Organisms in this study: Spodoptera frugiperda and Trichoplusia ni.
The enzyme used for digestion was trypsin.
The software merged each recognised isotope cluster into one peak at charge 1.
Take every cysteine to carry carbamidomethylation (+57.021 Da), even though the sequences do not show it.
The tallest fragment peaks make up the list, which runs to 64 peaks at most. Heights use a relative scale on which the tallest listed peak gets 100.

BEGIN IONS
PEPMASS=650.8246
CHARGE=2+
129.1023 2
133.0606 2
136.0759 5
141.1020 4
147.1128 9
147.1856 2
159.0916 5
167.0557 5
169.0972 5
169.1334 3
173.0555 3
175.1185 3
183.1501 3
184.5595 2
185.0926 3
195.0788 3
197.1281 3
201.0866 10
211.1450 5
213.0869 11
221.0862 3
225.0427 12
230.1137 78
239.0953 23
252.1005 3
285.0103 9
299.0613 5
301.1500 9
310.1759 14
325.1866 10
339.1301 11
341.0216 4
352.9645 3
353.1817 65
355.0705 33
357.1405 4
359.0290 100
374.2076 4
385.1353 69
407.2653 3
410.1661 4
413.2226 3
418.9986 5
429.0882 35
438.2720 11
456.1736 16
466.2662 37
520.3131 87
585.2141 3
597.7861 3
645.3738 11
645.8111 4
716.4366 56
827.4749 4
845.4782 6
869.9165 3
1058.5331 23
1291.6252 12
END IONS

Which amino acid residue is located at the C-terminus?
Lysine, symbol K.

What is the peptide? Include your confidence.
(-17.03)-QTGDAEPVPLYK
Confidence: 99%
Other candidates: none in contention

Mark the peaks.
{"y1": 147.11, "y2": 310.18, "y4": 520.31, "y6": 716.44, "y7": 845.48, "b2": 213.09, "b4": 385.14, "b5": 456.17, "b6": 585.21, "y1-H2O": 129.10, "b2-H2O": 195.08, "b3-H2O": 252.10, "a2": 185.09, "a4": 357.14, "int. PLY": 374.21, "int. PVPL": 407.27, "imm. Y": 136.08}

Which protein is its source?
Coronin (LOC118268188, A0A9R0EJP0, Spodoptera frugiperda), residues 531 to 542; the same sequence is also encoded elsewhere (other genes: 2).

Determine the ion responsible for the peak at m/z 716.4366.
m/z 716.4366 represents y6, namely the last 6 residues (PVPLYK), charge 1+.

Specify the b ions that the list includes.
b2, b4, b5 and b6.